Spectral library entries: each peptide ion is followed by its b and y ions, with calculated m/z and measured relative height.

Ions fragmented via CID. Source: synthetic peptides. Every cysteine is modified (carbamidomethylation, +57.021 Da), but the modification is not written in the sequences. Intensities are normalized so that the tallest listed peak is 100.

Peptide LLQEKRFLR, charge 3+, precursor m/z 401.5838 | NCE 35
175.119	1	y1
218.139	1	y3²⁺
227.175	5	b2
288.203	1	y2
296.190	1	y4²⁺
355.234	1	b3
360.237	23	y5²⁺
384.740	1	b6²⁺
424.759	8	y6²⁺
435.271	1	y3
458.274	1	b7²⁺
484.277	3	b4
488.788	100	y7²⁺
514.816	1	b8²⁺
545.330	20	y8²⁺
591.373	1	y4
612.372	1	b5
719.468	1	y5
915.541	1	b7
1028.625	1	b8

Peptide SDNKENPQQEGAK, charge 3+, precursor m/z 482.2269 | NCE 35
147.113	1	y1
202.611	1	y4²⁺
203.066	8	b2
218.150	1	y2
223.106	1	b4²⁺
266.640	1	y5²⁺
275.171	3	y3
287.627	1	b5²⁺
317.109	1	b3
330.669	1	y6²⁺
344.648	5	b6²⁺
379.196	100	y7²⁺
393.175	5	b7²⁺
404.214	7	y4
436.217	3	y8²⁺
445.204	3	b4
457.204	11	b8²⁺
500.738	1	y9²⁺
521.233	4	b9²⁺
532.273	28	y5
564.786	7	y10²⁺
574.247	3	b5
585.755	3	b10²⁺
614.265	4	b11²⁺
621.807	66	y11²⁺
649.784	4	b12²⁺
660.331	5	y6
679.321	7	y12²⁺
688.290	39	b6
757.384	8	y7
785.342	1	b7
871.427	1	y8
913.401	1	b8
1000.469	1	y9
1041.460	1	b9

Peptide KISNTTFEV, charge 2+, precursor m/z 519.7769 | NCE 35
222.134	1	b4²⁺
242.186	7	b2
247.129	14	y2
323.182	1	b6²⁺
329.218	6	b3
394.197	14	y3
396.716	3	b7²⁺
443.261	19	b4
461.237	74	b8²⁺
495.245	10	y4
544.309	13	b5
596.293	9	y5
645.357	26	b6
710.336	5	y6
792.425	61	b7
797.368	10	y7
910.452	1	y8
921.468	100	b8

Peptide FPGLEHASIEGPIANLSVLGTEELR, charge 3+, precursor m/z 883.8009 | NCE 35
288.203	2	y2
302.150	1	b3
324.172	1	y5²⁺
341.171	1	b6²⁺
409.224	1	y7²⁺
415.234	1	b4
417.246	4	y3
420.206	1	b8²⁺
476.748	1	b9²⁺
502.275	1	y9²⁺
541.269	1	b10²⁺
544.277	1	b5
546.288	8	y4
558.817	1	y10²⁺
569.780	1	b11²⁺
615.838	1	y11²⁺
618.306	2	b12²⁺
647.336	19	y5
651.357	3	y12²⁺
674.848	11	b13²⁺
681.336	3	b6
704.357	96	y6
710.367	18	b14²⁺
752.373	3	b7
756.425	4	y14²⁺
767.388	22	b15²⁺
784.936	10	y15²⁺
817.441	59	y7
823.930	73	b16²⁺
839.405	2	b8
849.457	4	y16²⁺
867.446	20	b17²⁺
916.510	40	y8
916.981	40	b18²⁺
949.515	1	y18²⁺
952.489	8	b9
973.523	100	b19²⁺
985.034	2	y19²⁺
1003.542	56	y9
1053.563	3	y20²⁺
1081.531	8	b10
1116.626	11	y10
1117.079	11	b22²⁺
1118.084	8	y21²⁺
1138.553	4	b11
1181.600	9	b23²⁺
1203.137	2	y23²⁺
1230.669	14	y11
1235.605	1	b12
1238.142	9	b24²⁺
1251.664	1	y24²⁺
1301.706	6	y12
1348.690	4	b13
1414.790	1	y13
1419.727	3	b14
1511.843	1	y14
1533.770	1	b15
1568.864	1	y15
1646.854	1	b16